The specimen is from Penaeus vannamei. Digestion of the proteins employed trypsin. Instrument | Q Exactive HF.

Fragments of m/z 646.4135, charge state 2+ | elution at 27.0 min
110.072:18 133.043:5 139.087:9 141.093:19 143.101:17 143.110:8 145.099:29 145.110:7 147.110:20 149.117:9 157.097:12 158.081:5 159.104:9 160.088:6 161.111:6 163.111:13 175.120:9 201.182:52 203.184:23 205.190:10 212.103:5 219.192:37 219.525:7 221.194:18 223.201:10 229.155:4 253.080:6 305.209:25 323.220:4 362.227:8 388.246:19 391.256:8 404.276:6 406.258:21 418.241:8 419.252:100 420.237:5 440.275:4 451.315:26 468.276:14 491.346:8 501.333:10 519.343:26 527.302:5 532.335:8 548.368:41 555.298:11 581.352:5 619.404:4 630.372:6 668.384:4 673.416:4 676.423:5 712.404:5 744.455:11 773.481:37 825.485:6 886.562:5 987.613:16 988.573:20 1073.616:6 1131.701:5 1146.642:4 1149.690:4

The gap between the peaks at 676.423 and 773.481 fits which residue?
The distance between the peaks is 97.058, which fits the residue mass of proline (P), 97.053.

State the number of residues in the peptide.
It contains 7 residues.

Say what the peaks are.
451.315 -> y1, 548.368 -> y2, 619.404 -> y3, 676.423 -> y4, 773.481 -> y5, 886.562 -> y6, 406.258 -> b1, 519.343 -> b2, 673.416 -> b4, 744.455 -> b5, 501.333 -> b2-18, 491.346 -> a2, 305.209 -> cleaved tag

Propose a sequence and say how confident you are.
(+304.21)-TLPGAPK(+304.21)
ID confidence: 99%